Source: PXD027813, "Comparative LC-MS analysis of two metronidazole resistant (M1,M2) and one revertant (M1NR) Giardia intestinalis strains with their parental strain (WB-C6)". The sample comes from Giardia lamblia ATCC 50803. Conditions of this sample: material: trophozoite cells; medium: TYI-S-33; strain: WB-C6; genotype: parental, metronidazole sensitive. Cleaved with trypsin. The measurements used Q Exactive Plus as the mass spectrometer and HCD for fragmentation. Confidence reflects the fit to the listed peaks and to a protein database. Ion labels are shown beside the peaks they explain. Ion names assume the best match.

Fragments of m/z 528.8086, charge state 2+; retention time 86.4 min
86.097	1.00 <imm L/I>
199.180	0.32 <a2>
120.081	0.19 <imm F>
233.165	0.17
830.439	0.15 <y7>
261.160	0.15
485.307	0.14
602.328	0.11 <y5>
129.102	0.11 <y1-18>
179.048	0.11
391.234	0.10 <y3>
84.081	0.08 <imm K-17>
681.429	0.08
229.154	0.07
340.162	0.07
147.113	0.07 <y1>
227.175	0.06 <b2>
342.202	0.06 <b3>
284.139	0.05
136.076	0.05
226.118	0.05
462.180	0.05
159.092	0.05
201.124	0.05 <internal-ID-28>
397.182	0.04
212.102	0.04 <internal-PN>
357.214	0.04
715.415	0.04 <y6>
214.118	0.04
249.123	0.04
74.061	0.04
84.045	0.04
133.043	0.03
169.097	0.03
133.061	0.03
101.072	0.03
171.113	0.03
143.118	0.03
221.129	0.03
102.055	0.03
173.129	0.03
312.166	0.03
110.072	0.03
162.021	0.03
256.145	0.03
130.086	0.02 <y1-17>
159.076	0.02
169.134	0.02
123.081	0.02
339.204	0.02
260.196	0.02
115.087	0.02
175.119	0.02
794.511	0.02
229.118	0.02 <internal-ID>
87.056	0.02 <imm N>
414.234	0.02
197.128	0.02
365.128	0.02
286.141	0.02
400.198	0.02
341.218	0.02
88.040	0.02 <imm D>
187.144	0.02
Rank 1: LIDLPNPFK [98%]
PTMs: none; Elemental formula: C51H81N11O13; Calculated mass: 1055.6015 Da; Error: +1.1 ppm; Protein match: Uncharacterized protein (GL50803_009183, A8BEW2); Organism: Giardia intestinalis; Peptide ends: one end was not made by the enzyme